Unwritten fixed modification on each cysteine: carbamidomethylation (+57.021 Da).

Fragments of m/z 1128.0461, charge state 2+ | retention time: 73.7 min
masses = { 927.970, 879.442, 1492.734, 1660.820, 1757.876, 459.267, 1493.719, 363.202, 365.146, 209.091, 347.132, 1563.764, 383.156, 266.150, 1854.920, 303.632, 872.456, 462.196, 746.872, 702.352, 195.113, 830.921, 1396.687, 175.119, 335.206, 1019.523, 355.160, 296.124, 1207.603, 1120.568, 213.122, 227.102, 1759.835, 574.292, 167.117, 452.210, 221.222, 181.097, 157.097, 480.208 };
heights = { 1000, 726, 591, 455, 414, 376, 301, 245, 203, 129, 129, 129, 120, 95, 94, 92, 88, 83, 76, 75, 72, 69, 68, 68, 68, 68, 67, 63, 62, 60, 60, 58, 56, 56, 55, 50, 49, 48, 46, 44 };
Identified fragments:
y1 +R	175.12
y4 +GNL	459.27
y5 +D	574.29
y6 +Q	702.35
y8 +GL	872.46
y9 +F	1019.52
y10 +T	1120.57
y11 +S	1207.60
y14 +PTS	1492.73
y14^2+	746.87
y15 +A	1563.76
y16 +P	1660.82
y16^2+	830.92
y17 +P	1757.88
y17^2+	879.44
y18 +P	1854.92
y18^2+	927.97
b2 +EP	227.10
b2-H2O	209.09
b3-H2O	296.12
b4-H2O	383.16
b5-H2O	480.21
internal-PP-CO	167.12
internal-PP	195.11
internal-PPA	266.15
internal-PPPA	363.20
Suggested sequence: EPSSPPPAPTSSTFGLQDGNLR (confidence 99%)
Modifications: none
Formula: C97H151N27O35
Calculated mass: 2254.0866 Da
Error: -4.0 ppm
Cleavages seen: 14 of 21
Protein: MICOS complex subunit MIC25 (CHCHD6, Q9BRQ6)
Location: 40-61
Species: Homo sapiens
Stretches of unproven order: E1-P2, P9-S11, G15-L16, G19-L21

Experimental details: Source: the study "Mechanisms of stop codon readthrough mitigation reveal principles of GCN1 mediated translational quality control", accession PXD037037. Species in the dataset: Caenorhabditis elegans and Homo sapiens. The sample was digested using trypsin. The spectra come from Q Exactive HF, and fragmentation was by HCD.